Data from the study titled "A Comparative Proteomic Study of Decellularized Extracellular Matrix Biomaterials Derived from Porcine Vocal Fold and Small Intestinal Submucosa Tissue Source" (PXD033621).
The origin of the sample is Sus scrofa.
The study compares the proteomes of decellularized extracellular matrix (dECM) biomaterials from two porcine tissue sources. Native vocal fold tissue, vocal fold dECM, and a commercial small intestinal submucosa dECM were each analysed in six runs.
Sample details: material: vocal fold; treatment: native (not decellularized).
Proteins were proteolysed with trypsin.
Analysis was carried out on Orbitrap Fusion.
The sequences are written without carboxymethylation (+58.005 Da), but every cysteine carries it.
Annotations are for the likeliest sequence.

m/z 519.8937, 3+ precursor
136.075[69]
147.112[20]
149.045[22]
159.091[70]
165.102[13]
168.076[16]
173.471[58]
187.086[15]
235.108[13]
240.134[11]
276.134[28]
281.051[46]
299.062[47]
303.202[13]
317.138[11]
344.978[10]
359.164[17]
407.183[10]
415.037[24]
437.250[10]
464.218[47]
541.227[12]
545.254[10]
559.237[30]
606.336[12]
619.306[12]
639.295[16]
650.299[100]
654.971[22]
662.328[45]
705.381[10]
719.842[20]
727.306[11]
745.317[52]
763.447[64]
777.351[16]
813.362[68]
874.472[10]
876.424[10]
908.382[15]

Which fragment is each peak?
y1 at 147.112, y3 at 303.202, y4 at 464.218, y5 at 650.299, y6 at 813.362, y6++ at 407.183, b3++ at 187.086, b5 at 559.237, b6 at 745.317, b7 at 908.382, y5-NH3++ at 317.138, b2-H2O at 240.134, b5-H2O at 541.227, b6-H2O at 727.306, imm. Y at 136.075, imm. W at 159.091

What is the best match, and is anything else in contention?
KEDEGWYWCGVK 99%